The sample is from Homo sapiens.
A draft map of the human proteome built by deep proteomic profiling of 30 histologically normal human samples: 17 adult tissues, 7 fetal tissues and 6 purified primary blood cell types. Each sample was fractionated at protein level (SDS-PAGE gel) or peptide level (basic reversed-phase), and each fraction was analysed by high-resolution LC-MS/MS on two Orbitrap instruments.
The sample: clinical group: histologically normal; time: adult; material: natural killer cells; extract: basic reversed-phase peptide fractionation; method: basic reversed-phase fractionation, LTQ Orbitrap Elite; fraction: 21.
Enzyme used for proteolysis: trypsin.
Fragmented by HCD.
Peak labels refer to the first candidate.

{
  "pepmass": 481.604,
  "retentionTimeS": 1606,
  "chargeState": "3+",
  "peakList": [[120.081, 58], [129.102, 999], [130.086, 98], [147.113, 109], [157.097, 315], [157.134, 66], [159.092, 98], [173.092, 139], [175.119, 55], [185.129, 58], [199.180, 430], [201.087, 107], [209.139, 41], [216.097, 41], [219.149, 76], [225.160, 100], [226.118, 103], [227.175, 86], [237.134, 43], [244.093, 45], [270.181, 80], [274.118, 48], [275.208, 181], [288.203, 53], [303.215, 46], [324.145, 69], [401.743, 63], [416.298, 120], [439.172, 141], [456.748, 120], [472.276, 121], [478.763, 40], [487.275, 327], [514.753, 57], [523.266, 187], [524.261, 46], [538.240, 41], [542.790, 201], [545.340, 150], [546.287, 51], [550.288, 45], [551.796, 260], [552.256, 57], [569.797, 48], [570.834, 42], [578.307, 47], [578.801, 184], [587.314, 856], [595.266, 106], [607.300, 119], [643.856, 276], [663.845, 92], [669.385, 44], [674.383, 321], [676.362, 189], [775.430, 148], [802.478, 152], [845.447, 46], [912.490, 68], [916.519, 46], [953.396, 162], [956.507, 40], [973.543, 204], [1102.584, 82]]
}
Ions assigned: y(1) 147.113 | y(2) 303.215 | y(3) 416.298 | y(4) 545.340 | y(5) 674.383 | y(6) 802.478 | y(6)²⁺ 401.743 | y(7) 916.519 | y(8) 973.543 | y(8)²⁺ 487.275 | y(9) 1102.584 | y(9)²⁺ 551.796 | y(10)²⁺ 587.314 | y(11)²⁺ 643.856 | b(1) 157.097 | b(2) 270.181 | y(1)-NH3 130.086 | y(8)-NH3 956.507 | y(8)-NH3²⁺ 478.763 | y(9)-H2O²⁺ 542.790 | y(10)-H2O²⁺ 578.307 | y(10)-NH3²⁺ 578.801 | a(1) 129.102 | int IA-CO 157.134 | int AE-CO 173.092 | int IA 185.129 | int AE 201.087
Leading candidate: [Carbamyl]-LIAEGNKEELRK (prob. 99%)
Elemental formula: C61H107N19O21
Bonds covered: 11 of 11
Protein's organism: Homo sapiens
Observed mass: 1441.790 Da
Order not fixed by the main ion series: none